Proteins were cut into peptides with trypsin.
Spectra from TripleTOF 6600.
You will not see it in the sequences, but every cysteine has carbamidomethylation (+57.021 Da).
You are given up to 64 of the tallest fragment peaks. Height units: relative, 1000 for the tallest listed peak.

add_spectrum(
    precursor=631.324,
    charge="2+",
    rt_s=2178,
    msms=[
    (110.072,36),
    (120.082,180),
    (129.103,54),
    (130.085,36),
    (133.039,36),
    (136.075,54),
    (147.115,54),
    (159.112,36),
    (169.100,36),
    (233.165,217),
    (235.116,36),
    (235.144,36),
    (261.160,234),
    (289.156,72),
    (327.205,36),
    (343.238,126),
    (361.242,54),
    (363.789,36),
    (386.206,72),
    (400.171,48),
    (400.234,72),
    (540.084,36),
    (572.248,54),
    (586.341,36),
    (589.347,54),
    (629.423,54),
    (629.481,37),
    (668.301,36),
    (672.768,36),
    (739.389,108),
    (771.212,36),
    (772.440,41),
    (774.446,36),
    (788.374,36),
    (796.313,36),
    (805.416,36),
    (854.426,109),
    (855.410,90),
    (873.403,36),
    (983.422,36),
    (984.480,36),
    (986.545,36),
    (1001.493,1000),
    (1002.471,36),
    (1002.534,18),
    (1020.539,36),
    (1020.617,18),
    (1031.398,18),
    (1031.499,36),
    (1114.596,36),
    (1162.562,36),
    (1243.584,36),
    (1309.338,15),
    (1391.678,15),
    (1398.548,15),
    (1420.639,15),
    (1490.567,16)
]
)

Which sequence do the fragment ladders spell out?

The precursor at m/z 631.324 with charge 2+ has a neutral mass of 1260.633 Da.

y series read C-terminus first; origin at water plus a proton (19.018):
y1 147.115: +128.097 = K
y3 361.242: +214.127 = possibly L/I + T (order not shown)
y? 739.389: +378.147 = an unread stretch
y? 854.426: +115.037 = D
y? 1001.493: +147.067 = F
y? 1114.596: +113.103 = L/I
End of the y ladder to MH+: 147.04 = F

b ions read from the N-terminal end; the starting point is a proton (1.007):
b2 261.160: +260.153 = possibly F + L/I (order not shown)
b? 1002.471: +741.311 = an unread stretch
Beyond the last b ion, up to the whole peptide (MH+, less water): 241.16 = possibly K + L/I, or L/I + Q (order not shown)

Joining the ladders at b 1002.471 and y 361.242: 101.07 = T
Joining the ladders at b 1002.471 and y 147.115: 113.06 = L/I

What the steps support is FLFD<gap 378.147>TLK; they leave the rest open. Read L as L or I.

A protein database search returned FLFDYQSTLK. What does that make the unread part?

The gap of 378.147 is YQS, calculated 378.154.
Peptide mass: 1260.639 Da (calculated).

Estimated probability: 0.99
Identified fragments: 120.082 is immonium F, 129.103 is y1-H2O, 130.085 is y1-NH3, 136.075 is immonium Y, 147.115 is y1, 233.165 is a2, 261.160 is b2, 343.238 is y3-H2O, 361.242 is y3, 668.301 is b5-H2O, 739.389 is y6, 854.426 is y7, 984.480 is y8-NH3, 1001.493 is y8, 1002.471 is b8, 1114.596 is y9